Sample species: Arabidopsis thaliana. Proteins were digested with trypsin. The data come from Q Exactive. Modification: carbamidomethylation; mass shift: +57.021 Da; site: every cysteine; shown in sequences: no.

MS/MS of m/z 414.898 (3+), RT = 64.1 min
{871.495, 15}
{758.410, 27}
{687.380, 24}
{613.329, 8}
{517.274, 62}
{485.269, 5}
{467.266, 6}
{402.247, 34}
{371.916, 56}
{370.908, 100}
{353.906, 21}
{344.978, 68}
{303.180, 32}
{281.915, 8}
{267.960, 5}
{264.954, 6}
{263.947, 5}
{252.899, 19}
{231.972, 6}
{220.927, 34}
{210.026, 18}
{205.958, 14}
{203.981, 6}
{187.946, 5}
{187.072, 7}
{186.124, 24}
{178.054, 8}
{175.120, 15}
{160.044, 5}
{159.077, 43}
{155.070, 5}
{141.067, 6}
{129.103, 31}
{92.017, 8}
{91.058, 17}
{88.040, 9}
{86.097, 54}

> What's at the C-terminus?
Arginine, R.

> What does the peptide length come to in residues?
Its length is 12 residues.

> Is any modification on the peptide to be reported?
Nope.

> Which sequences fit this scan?
DAGKIAGLDVQR
Confidence: high, 99%
Alternative assignments: none

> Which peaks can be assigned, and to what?
175.12 y1; 303.18 y2; 402.25 y3; 517.27 y4; 687.38 y6; 758.41 y7; 871.50 y8; 187.07 b2; 485.27 b5; 613.33 b7; 467.27 b5-H2O; 88.04 a1; 159.08 a2; 186.12 GK internal; 86.10 immonium L/I

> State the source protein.
Heat shock 70 kDa protein 9, mitochondrial (HSP70-9, Q8GUM2), residues 206 to 217; the same sequence is also encoded elsewhere (other genes: 1).

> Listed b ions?
b2, b5 and b7.

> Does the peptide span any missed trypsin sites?
1, after K4.

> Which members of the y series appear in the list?
y1, y2, y3, y4, y6, y7 and y8.